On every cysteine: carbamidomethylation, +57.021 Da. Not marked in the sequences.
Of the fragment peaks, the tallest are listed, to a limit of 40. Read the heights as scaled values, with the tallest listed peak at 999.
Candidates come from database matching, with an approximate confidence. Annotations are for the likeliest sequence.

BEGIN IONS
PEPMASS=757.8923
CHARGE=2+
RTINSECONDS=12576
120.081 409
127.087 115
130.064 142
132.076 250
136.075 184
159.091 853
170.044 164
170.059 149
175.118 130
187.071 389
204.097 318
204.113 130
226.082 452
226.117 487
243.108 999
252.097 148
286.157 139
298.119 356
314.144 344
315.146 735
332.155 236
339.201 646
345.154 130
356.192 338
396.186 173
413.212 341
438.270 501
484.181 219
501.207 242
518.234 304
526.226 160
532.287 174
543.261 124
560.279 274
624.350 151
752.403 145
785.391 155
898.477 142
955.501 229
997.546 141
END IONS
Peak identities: 120.081: imm. F | 159.091: imm. W | 187.071: y2-NH3+ | 204.097: y2+ | 226.082: b2-NH3+ | 226.117: internal-PQ | 243.108: b2+ | 286.157: internal-VW | 314.144: y3-H2O+ | 315.146: internal-WQ | 332.155: y3+ | 339.201: internal-PQI | 356.192: b3+ | 396.186: b4-NH3+ | 413.212: b4+ | 438.270: internal-PQIV | 501.207: y4-NH3+ | 518.234: y4+ | 532.287: a5+ | 543.261: b5-NH3+ | 560.279: b5+ | 624.350: internal-PQIVW | 752.403: internal-PQIVWQ | 785.391: b7+ | 898.477: b8+ | 955.501: y8+ | 997.546: b9+
Peptide call: NQLGFPQIVWQNA, 0.99
Modified residues: none | Elemental formula: C70H103N19O19 | Monoisotopic mass: 1513.7678 Da | Error: +1.5 ppm | Explained intensity: 81% | Observed mass: 1513.770 Da | Order not shown by the fragments: N1-Q2, P6-Q7, N12-A13

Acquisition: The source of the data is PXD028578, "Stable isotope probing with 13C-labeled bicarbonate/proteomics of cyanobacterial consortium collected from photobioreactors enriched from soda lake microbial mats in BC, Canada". Taxon: Phormidium sp. OSCR. Sample details: material: cell pellet; treatment: 13C-bicarbonate (2% 13C); setting: stirred photobioreactor, 16:8 h light:dark. Proteins were proteolysed with trypsin. The instrument was Q Exactive, and the fragmentation method was HCD.